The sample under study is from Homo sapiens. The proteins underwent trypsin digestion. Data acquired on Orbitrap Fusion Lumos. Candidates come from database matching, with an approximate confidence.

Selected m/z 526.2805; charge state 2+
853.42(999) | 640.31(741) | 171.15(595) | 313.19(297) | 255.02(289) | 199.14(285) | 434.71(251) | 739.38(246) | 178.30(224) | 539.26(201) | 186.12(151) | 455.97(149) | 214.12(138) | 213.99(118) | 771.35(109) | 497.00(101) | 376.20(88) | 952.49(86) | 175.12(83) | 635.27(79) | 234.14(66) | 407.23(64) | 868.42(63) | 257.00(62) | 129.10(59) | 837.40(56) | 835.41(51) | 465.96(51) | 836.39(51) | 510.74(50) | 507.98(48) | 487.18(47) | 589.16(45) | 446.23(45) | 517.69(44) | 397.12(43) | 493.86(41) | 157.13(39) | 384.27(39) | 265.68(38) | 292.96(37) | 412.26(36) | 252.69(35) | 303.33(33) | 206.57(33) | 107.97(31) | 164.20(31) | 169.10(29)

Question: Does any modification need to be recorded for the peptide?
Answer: No, none.

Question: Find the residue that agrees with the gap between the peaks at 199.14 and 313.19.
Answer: The distance between the peaks is 114.05, which fits the residue mass of asparagine (N), 114.04.

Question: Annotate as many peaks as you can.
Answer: y7 at 853.42; y5 at 640.31; a2 at 171.15; b3 at 313.19; b2 at 199.14; y6 at 739.38; y4 at 539.26; internal VN-CO at 186.12; internal VN at 214.12; y3 at 376.20; y8 at 952.49; y1 at 175.12; y7-H2O at 835.41; y7-NH3 at 836.39; b4 at 412.26

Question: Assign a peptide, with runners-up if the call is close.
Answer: VVNVTYSNR [99%]

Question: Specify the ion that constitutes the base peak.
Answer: The ion observed at m/z 853.42 is y7. It represents the last 7 residues (NVTYSNR), charge 1+.